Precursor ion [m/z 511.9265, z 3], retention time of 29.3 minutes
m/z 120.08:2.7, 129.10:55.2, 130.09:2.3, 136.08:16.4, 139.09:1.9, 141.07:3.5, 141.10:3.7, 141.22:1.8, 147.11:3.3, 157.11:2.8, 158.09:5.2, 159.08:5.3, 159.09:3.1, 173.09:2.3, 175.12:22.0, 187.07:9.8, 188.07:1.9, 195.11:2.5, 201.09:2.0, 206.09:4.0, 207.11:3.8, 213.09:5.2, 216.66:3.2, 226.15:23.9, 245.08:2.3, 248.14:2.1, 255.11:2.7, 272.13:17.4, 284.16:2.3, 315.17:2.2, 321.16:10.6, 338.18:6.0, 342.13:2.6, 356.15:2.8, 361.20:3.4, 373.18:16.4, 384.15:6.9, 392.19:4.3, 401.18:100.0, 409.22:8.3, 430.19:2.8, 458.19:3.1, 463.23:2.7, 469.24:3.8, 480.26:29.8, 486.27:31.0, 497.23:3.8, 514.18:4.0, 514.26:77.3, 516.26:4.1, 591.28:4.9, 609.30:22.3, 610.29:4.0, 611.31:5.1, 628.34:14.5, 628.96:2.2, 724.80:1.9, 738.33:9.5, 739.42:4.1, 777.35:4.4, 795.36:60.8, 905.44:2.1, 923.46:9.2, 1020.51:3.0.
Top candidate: RDELPKGEEAAYR [99%]
Modified residues: none
Bond coverage: 11 of 12
Annotation: {"136.08": "Y immonium", "157.11": "y1-H2O", "158.09": "y1-NH3", "159.08": "int. GE-CO", "173.09": "int. EA-CO", "175.12": "y1", "187.07": "int. GE", "201.09": "int. EA", "226.15": "int. PK", "245.08": "int. DE", "255.11": "b2-NH3", "272.13": "b2", "315.17": "int. KGE", "321.16": "y2-NH3", "338.18": "y2", "361.20": "b6-H2O++", "373.18": "a3", "384.15": "b3-NH3", "392.19": "y3-NH3", "401.18": "b3", "409.22": "y3", "480.26": "y4", "486.27": "a4", "497.23": "b4-NH3", "514.26": "b4", "591.28": "y5-H2O", "609.30": "y5", "611.31": "b5", "738.33": "y6", "739.42": "b6", "777.35": "y7-H2O", "795.36": "y7", "905.44": "y8-H2O", "923.46": "y8", "1020.51": "y9"}

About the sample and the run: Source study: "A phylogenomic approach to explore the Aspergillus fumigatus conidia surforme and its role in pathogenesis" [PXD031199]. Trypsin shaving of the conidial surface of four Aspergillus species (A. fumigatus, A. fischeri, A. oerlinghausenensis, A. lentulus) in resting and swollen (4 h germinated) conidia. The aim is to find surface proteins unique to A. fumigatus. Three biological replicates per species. Experimental condition: material: conidial surface peptides (trypsin shaving); medium: potato dextrose agar. For digestion, trypsin was used. Run on Q Exactive HF.